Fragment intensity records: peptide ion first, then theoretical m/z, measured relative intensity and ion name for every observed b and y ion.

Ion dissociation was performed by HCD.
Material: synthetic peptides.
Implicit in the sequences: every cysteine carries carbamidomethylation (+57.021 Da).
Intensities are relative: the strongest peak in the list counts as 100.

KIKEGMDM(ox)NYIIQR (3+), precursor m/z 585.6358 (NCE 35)
175.119 55 y1
242.186 8 b2
303.178 30 y2
401.710 5 b7++
416.262 94 y3
475.228 4 b8++
529.346 100 y4
532.249 8 b9++
600.281 7 y9++
692.409 42 y5
802.413 8 b7
806.452 23 y6
949.448 4 b8
1063.491 5 b9

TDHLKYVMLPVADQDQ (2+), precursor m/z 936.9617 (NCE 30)
147.076 27 y1
262.103 45 y2
354.141 50 b3
390.162 19 y3
467.225 38 b4
494.750 2 b8++
505.189 16 y4
551.292 7 b9++
576.226 21 y5
595.320 14 b5
599.818 14 b10++
649.352 5 b11++
675.294 4 y6
684.871 6 b12++
742.384 9 b13++
758.383 20 b6
772.347 100 y7
828.924 2 y14++
857.452 33 b7
863.927 6 b15++
988.492 34 b8
1016.472 3 y9
1101.576 100 b9
1198.629 5 b10
1297.697 16 b11
1368.734 8 b12
1483.761 4 b13
1726.847 2 b15

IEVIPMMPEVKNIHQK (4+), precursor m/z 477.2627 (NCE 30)
147.113 8 y1
243.134 21 b2
275.171 6 y2
342.202 30 b3
364.877 26 y9+++
384.230 2 y6++
412.230 8 y3
433.764 11 y7++
455.286 17 b4
484.588 17 y12+++
498.285 5 y8++
525.314 2 y4
546.812 100 y9++
552.339 12 b5
612.332 17 y10++
639.357 7 y5
677.852 6 y11++
683.380 10 b6
726.379 17 y12++
767.452 11 y6
782.921 1 y13++
866.521 10 y7
995.563 5 y8
1092.616 8 y9

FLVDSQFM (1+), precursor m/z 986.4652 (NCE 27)
150.058 17 y1
261.160 100 b2
297.127 32 y2
360.228 28 b3
425.185 13 y3
475.255 50 b4
512.217 9 y4
562.287 30 b5
627.244 5 y5
690.346 52 b6
726.313 10 y6
837.414 37 b7

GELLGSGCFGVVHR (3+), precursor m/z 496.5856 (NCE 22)
175.119 1 y1
187.071 16 b2
300.155 26 b3
312.178 2 y2
411.246 3 y3
413.239 6 b4
466.232 5 y8++
509.748 10 y9++
538.259 100 y10++
567.336 3 y5
594.801 60 y11++
651.343 37 y12++
714.405 2 y6

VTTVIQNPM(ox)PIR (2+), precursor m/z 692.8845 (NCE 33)
175.119 27 y1
201.123 53 b2
302.171 31 b3
385.256 41 y3
401.239 31 b4
436.226 4 y7++
492.768 5 y8++
514.324 8 b5
532.291 5 y4
629.344 100 y5
743.387 66 y6
756.425 4 b7
871.445 84 y7
984.530 74 y8
1083.598 15 y9
1184.646 15 y10
1285.693 3 y11

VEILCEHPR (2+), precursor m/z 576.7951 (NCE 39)
175.119 16 y1
229.118 100 b2
272.172 44 y2
342.202 10 b3
349.656 7 y5++
406.198 10 y6++
409.231 34 y3
462.740 2 y7++
538.273 20 y4
698.304 73 y5
811.388 69 y6
924.472 40 y7
1053.515 12 y8

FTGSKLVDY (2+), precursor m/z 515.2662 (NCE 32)
182.081 88 y1
249.123 56 b2
297.108 64 y2
393.177 6 b4
396.177 4 y3
509.261 5 y4
521.272 11 b5
634.356 24 b6
637.356 15 y5
724.388 10 y6
733.424 24 b7
781.409 100 y7
848.451 24 b8
882.457 46 y8

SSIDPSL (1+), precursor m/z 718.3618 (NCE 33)
175.071 14 b2
219.134 16 y2
288.155 3 b3
316.187 100 y3
403.182 13 b4
431.214 17 y4
500.235 3 b5
587.267 2 b6

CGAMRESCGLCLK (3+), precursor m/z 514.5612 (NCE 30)
147.113 21 y1
218.059 18 b2
260.197 13 y2
289.096 16 b3
375.685 5 y6++
396.660 2 b7++
420.228 20 y3
505.186 3 b9++
533.312 8 y4
561.773 18 y9++
590.333 33 y5
627.294 47 y10++
662.812 62 y11++
691.323 100 y12++
750.364 13 y6
792.313 5 b7
837.396 6 y7
966.438 2 y8
1009.365 4 b9
1122.449 9 b10

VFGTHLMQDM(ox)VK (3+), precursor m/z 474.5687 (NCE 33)
147.113 65 y1
246.181 27 y2
247.144 19 b2
393.217 26 y3
508.244 17 y4
509.246 100 y8++
542.272 7 b5
588.281 66 y10++
636.302 27 y5
661.815 89 y11++
767.343 93 y6
880.427 81 y7
1017.486 12 y8
1176.518 6 b10

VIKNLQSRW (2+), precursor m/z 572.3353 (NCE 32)
205.097 4 y1
213.160 9 b2
341.255 1 b3
361.198 2 y2
448.230 9 y3
455.298 6 b4
466.259 73 y7++
470.290 4 b8++
522.801 20 y8++
568.382 2 b5
576.289 24 y4
689.373 29 y5
803.416 100 y6
931.511 79 y7
1044.595 5 y8